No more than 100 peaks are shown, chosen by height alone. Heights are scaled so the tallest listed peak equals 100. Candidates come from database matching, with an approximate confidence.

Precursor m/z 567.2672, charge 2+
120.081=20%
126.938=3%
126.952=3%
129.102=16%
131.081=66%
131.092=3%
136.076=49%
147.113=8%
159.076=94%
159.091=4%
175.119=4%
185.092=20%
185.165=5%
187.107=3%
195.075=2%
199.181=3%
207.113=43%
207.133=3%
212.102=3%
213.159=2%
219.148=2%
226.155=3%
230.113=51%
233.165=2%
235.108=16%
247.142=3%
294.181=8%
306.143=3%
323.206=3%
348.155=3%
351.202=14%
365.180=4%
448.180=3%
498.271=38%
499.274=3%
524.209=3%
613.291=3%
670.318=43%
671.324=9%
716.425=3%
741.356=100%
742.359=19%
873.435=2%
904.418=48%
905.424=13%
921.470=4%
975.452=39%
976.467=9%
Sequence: SAAYAGDFGFK
ID confidence: 99%
Other candidates: none
Modifications: none
Formula: C53H72N12O16
Precursor mass error: +0.8 ppm
Cleavages seen: 9 of 10
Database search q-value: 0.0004
Peptide ends: one end was not made by the enzyme
Ion assignments: 147.113 y1, 294.181 y2, 351.202 y3, 498.271 y4, 613.291 y5, 670.318 y6, 741.356 y7, 904.418 y8, 975.452 y9, 159.076 b2, 230.113 b3, 129.102 y1-H2O, 212.102 b3-H2O, 131.081 a2, 207.113 internal AY-CO, 235.108 internal AY, 306.143 internal AAY, 120.081 immonium F, 136.076 immonium Y, 499.274 y4 iso1, 671.324 y6 iso1, 742.359 y7 iso1, 905.424 y8 iso1

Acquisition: Digestion protease: trypsin. Ions fragmented via HCD.